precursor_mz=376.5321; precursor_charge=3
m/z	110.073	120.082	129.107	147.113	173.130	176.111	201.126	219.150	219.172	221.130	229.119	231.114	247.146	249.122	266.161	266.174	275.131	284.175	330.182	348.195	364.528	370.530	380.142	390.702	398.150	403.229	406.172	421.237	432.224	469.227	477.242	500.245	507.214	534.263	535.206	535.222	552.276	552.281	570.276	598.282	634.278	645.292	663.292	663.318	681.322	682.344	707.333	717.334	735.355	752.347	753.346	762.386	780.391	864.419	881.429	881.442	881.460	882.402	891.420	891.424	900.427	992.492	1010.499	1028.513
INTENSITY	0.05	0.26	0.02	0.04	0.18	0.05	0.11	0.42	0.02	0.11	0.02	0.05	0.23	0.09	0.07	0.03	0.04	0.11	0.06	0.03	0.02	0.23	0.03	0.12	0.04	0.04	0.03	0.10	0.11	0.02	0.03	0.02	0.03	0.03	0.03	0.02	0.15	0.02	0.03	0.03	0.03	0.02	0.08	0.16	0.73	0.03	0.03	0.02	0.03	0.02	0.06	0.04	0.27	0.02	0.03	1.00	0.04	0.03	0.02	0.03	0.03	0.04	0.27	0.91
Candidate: VFTVEMHHK
P(correct): 0.99
Other contenders: none found
Chemical formula: C51H78N14O13S | Monoisotopic mass: 1126.5593 Da | Intensity explained: 67% | Bonds covered: 8 of 8 | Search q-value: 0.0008 | Neutral mass: 1126.574 Da | Order not fixed by the main ion series: none
Annotation: 110.07 [imm(H)] | 120.08 [imm(F)] | 147.11 [y1] | 173.13 [internal-TV-CO] | 201.13 [internal-TV] | 219.15 [a2] | 229.12 [internal-VE] | 247.15 [b2] | 275.13 [internal-HH] | 284.18 [y2] | 330.18 [b3-H2O] | 348.20 [b3] | 370.53 [precursor-H2O+++] | 390.70 [y6++] | 406.17 [internal-MHH] | 421.24 [y3] | 432.22 [y7-H2O++] | 477.24 [internal-FTVE] | 534.26 [y4-H2O] | 552.28 [y4] | 663.32 [y5-H2O] | 681.32 [y5] | 762.39 [y6-H2O] | 780.39 [y6] | 864.42 [y7-NH3] | 881.43 [y7] | 1010.50 [y8-H2O] | 1028.51 [y8]

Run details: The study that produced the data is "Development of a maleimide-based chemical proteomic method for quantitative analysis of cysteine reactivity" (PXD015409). This sample is of Chlamydomonas reinhardtii origin. The sample: strain: CC-2895 6145c mt-; genotype: wild type; material: cells; medium: Tris-acetate-phosphate (TAP); time: mid-log phase; treatment: N-propargylmaleimide labelling. The enzyme used for digestion was trypsin. Spectra from TripleTOF 5600.